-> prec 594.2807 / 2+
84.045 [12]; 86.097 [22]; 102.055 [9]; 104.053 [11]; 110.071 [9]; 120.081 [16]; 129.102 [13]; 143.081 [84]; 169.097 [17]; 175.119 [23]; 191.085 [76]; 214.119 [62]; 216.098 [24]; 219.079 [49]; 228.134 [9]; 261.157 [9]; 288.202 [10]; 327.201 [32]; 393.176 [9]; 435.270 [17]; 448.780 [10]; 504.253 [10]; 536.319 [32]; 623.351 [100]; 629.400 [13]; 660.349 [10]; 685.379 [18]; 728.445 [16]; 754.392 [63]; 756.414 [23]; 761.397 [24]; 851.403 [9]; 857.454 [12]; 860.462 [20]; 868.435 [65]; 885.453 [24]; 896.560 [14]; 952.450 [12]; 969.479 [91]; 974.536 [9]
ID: SMTNMSTFLR
Probability: 0.99
Mods: none
Precursor mass error: -0.5 ppm
Cleavages seen: 8 of 9
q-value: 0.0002
Measured neutral mass: 1186.547 Da
Peptide ends: one end was not made by the enzyme
Residues the ladder does not order: S1-M2
Marked peaks: 175.12 y1+, 288.20 y2+, 435.27 y3+, 536.32 y4+, 623.35 y5+, 754.39 y6+, 868.44 y7+, 969.48 y8+, 219.08 b2+, 851.40 y7-NH3+, 952.45 y8-NH3+, 191.09 a2+, 216.10 internal TN, 86.10 immonium L/I, 104.05 immonium M, 120.08 immonium F

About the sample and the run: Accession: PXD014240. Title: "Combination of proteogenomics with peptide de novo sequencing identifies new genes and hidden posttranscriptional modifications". Sample from Sordaria macrospora. Proteogenomics study refining the genome annotation of the model fungus Sordaria macrospora by combining database searches, six-frame translation and de novo peptide sequencing. Wild-type mycelium was grown in different media (BMM, CM, SWG) and for different times (2 to 7 days) to cover developmental and physiological states, including detection of A-to-I RNA editing events. The sample: strain: R19027 (wild type); genotype: wild type; genome: PRJNA391581; material: mycelium; time: 7 days; medium: BMM liquid medium; method: trypsin digestion, pH 8. Proteins were cut into peptides with trypsin.